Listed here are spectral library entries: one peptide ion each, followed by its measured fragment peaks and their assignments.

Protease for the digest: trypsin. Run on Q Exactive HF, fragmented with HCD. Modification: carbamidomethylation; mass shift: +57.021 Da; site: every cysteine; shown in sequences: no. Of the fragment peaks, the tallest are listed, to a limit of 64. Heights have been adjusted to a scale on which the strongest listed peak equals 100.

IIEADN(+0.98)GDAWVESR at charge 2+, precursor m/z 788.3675
129.102=33
130.086=5
136.075=9
147.112=6
155.081=5
173.091=6 [int. EA-CO]
175.119=11 [y1]
183.076=6 [int. EA-H2O]
199.180=100 [a2]
201.086=6 [int. EA]
214.155=6
215.138=6 [int. IE-CO]
226.119=6
227.174=55 [b2]
243.134=12 [int. IE]
262.151=20 [y2]
298.104=7 [int. EAD-H2O]
307.142=11
314.171=8 [int. IEA]
316.113=6 [int. EAD]
356.215=24 [b3]
391.191=25 [y3]
490.261=31 [y4]
542.282=7 [b5]
676.336=22 [y5]
683.858=5
731.840=5
747.375=31 [y6]
748.389=7
760.332=7
778.900=6
779.390=20
779.875=16
782.384=10
784.126=6
816.420=19
825.431=44
825.930=52
862.410=16 [y7]
903.467=13
903.981=15
919.428=30 [y8]
950.480=5
951.475=6
960.972=6
961.490=12
970.459=7
971.454=8
1019.479=5
1026.571=16
1034.450=54 [y9]
1047.004=6
1047.509=11
1049.559=5
1104.541=12
1149.476=58 [y10]
1176.626=6
1189.475=7
1220.514=61 [y11]
1269.613=6
1331.549=19 [y12-H2O]
1348.589=7
1349.555=83 [y12]
1462.646=7 [y13]
Confidence: 0.99